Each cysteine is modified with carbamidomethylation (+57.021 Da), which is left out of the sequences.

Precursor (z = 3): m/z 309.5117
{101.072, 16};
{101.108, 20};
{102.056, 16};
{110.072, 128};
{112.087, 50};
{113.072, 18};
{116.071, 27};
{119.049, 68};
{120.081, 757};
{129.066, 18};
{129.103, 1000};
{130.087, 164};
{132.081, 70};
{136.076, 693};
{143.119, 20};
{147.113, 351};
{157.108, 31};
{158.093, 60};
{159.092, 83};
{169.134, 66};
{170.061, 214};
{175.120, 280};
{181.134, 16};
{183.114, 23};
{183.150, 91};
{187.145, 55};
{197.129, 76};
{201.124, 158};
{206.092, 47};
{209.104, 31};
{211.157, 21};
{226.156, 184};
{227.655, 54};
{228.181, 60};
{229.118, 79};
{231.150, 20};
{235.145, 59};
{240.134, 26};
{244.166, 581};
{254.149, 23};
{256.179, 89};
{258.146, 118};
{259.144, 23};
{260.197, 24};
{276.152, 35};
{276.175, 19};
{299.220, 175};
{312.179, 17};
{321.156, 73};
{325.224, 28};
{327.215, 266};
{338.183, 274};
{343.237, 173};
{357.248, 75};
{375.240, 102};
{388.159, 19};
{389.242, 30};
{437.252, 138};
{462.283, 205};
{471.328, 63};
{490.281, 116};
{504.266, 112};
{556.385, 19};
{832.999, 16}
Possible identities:
- RVAYVYR: 95%
Modified residues: none
Molecular formula: C43H67N13O10
Error: -0.1 ppm
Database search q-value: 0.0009
Source protein: 60S ribosomal protein L33 (NCU09109, Q7S156)
Taxon: Neurospora crassa
Precursor neutral mass: 925.513 Da
Fragment assignments:
y1 +R	175.120
y2 +Y	338.183
y3 +V	437.252
b2 +RV	256.179
b3 +A	327.215
b4 +Y	490.281
y1-H2O	157.108
y1-NH3	158.093
y2-NH3	321.156
b2-NH3 2+	120.081
a2	228.181
a3	299.220
a4	462.283
R-NH3 immonium	112.087
Y immonium	136.076

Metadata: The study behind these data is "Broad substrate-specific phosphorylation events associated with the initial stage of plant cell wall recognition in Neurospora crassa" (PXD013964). The origin of the sample is Neurospora crassa. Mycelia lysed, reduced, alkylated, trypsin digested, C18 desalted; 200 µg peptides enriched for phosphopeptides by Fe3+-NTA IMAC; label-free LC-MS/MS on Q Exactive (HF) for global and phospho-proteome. Recorded for this sample: strain: FGSC 2489; genotype: wild type; medium: Vogel's salts, pre-grown on 2% sucrose; treatment: cellobiose; dose: 0.5%; time: 2 minute. Digestion was done with trypsin.